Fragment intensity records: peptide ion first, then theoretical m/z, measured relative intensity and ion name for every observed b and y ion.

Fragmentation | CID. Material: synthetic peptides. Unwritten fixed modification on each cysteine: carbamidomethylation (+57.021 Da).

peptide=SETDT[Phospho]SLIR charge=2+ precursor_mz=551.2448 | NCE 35
885.408 [100] <y7>
443.208 [52] <y7 2+>
217.082 [39] <b2>
288.203 [39] <y2>
784.360 [28] <y6>
175.119 [27] <y1>
488.319 [27] <y4>
614.171 [24] <b5>
401.287 [13] <y3>
669.333 [13] <y5>
927.371 [12] <b8>
433.157 [10] <b4>
507.729 [10] <y8 2+>
318.130 [8] <b3>
814.287 [7] <b7>
701.203 [4] <b6>
244.663 [2] <y4 2+>
392.684 [1] <y6 2+>

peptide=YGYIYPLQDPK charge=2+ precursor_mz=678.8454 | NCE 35
860.451 [100] <y7>
697.388 [79] <y6>
660.303 [46] <b5>
384.155 [31] <b3>
1113.525 [29] <b9>
973.535 [26] <y8>
497.239 [24] <b4>
568.803 [12] <y9 2+>
244.166 [10] <y2>
998.498 [4] <b8>
870.440 [3] <b7>
359.193 [2] <y3>
600.335 [2] <y5>
1136.599 [2] <y9>
1193.620 [2] <y10>
221.092 [1] <b2>
430.729 [1] <y7 2+>
487.251 [1] <y4>
757.356 [1] <b6>

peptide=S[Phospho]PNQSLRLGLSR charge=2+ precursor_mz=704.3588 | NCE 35
620.860 [100] <y11 2+>
572.333 [55] <y10 2+>
515.312 [6] <y9 2+>
545.341 [2] <y5>

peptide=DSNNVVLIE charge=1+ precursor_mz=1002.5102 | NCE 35
855.457 [100] <b8>
742.373 [29] <b7>
629.289 [12] <b6>
530.221 [5] <b5>
800.451 [2] <y7>
887.483 [2] <y8>
473.297 [1] <y4>

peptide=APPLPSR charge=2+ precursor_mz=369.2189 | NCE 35
569.341 [100] <y5>
333.700 [29] <y6 2+>
169.097 [27] <b2>
285.174 [18] <y5 2+>
359.204 [14] <y3>
379.234 [4] <b4>
472.288 [3] <y4>
262.151 [2] <y2>
266.150 [2] <b3>
476.287 [2] <b5>

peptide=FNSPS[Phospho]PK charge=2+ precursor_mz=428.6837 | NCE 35
595.249 [100] <y5>
262.119 [81] <b2>
411.164 [80] <y3>
508.217 [32] <y4>
709.292 [23] <y6>
244.166 [15] <y2>
349.151 [15] <b3>
710.255 [12] <b6>
147.113 [11] <y1>
298.128 [5] <y5 2+>
254.612 [4] <y4 2+>
446.203 [3] <b4>
613.202 [3] <b5>